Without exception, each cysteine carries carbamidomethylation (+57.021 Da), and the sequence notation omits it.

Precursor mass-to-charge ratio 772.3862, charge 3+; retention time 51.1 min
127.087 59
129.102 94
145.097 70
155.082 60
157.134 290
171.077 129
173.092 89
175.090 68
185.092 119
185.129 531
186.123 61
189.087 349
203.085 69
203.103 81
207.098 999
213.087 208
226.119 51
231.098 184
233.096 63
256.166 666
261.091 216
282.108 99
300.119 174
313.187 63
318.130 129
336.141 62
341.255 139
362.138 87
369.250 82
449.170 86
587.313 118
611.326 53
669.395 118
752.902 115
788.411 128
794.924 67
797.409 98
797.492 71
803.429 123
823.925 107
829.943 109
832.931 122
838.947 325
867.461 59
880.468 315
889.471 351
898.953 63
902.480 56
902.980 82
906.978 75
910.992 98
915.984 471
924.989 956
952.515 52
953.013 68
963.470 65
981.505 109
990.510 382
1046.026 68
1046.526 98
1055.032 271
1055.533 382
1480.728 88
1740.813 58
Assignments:
145.097: internal-TA-28
155.082: internal-TA-18
157.134: a2
173.092: internal-TA
175.090: internal-AM-28
185.129: b2
186.123: internal-GK
189.087: y2-18
203.085: internal-AM
203.103: internal-TE-28
207.098: y2
213.087: internal-TE-18
231.098: internal-TE
233.096: internal-ME-28
256.166: b3
261.091: internal-ME
313.187: internal-AALG
318.130: y3-18
336.141: y3
341.255: a4
362.138: internal-MET
369.250: b4
449.170: y4-18
669.395: b7
752.902: b14^2
797.492: b8
803.429: b15^2
829.943: b16-18^2
838.947: b16^2
880.468: b17-18^2
889.471: b17^2
915.984: b18-18^2
924.989: b18^2
981.505: b19-18^2
990.510: b19^2
1046.026: b20-18^2
1046.526: b20-17^2
1055.032: b20^2
1055.533: b20^2 isotope
Possible sequences:
- LAALGKDKGKYTEETATAMETS (very strong)
PTMs: none
Formula: C98H163N25O37S
Calculated mass: 2314.1362 Da
Precursor mass error: +0.2 ppm
Intensity explained: 80%
Cleavages seen: 12 of 21
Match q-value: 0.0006
From protein: 60S ribosomal protein L26 (LOC113505833, A0A7E5WUF4)
Precursor neutral mass: 2314.137 Da
Specificity: one end was not made by the enzyme
Order not fixed by the main ion series: L1-A2, G5-D7, G9-E14, T21-S22

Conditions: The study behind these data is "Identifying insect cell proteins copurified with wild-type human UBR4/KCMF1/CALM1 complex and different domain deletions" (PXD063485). Sample from Trichoplusia ni. Human UBR4/KCMF1/CALM1 E4 ubiquitin ligase complexes (wild type and deletions of the KCMF1 ZZ-DZB domain, the UBR4 BS2 domain or the UBR4 UBL domain) were purified from insect cells. LC-MS identified insect proteins that copurify with the complexes, looking for proteins lost on domain deletion. Digests with three proteases were used to map the native N-termini of the copurified proteins. Each run is a combined search result covering several complex variants. Recorded for this sample: strain: High Five cells; material: purified recombinant human UBR4/KCMF1/CALM1 complex with copurified insect proteins; extract: HisTrap affinity and size-exclusion purification. Protease used: Asp-N. For these measurements the instrument was Orbitrap Exploris 480 and fragmentation was done by HCD.